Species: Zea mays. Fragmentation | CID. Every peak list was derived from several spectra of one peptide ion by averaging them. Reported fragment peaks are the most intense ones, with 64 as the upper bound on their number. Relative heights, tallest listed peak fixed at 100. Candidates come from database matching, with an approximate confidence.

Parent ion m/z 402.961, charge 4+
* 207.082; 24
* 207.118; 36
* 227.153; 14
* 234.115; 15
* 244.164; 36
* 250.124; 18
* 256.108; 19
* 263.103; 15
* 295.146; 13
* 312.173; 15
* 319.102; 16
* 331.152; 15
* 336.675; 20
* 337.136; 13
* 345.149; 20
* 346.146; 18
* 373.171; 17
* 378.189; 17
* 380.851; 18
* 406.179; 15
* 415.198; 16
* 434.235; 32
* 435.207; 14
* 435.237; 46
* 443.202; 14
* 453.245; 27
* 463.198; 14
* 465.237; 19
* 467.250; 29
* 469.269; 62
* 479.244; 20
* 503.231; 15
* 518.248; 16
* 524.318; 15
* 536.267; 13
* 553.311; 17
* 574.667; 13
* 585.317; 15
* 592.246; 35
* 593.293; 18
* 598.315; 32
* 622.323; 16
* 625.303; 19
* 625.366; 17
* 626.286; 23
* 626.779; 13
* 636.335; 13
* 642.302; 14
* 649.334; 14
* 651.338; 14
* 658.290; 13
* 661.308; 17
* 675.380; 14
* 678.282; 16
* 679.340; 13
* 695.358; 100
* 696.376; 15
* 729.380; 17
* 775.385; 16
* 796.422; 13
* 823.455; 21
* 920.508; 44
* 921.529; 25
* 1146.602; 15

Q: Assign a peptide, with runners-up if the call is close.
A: PMPHPEPKPEPQPK [99%]

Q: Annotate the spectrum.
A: 244.164 -> y2+, 345.149 -> b6++, 380.851 -> b10+++, 435.207 -> a4+, 463.198 -> b4+, 469.269 -> y4+, 598.315 -> y5+, 695.358 -> y6+, 823.455 -> y7+, 920.508 -> y8+, 1146.602 -> y10+

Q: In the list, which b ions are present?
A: b4, b6 and b10.

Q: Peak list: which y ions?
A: y2, y4, y5, y6, y7, y8 and y10.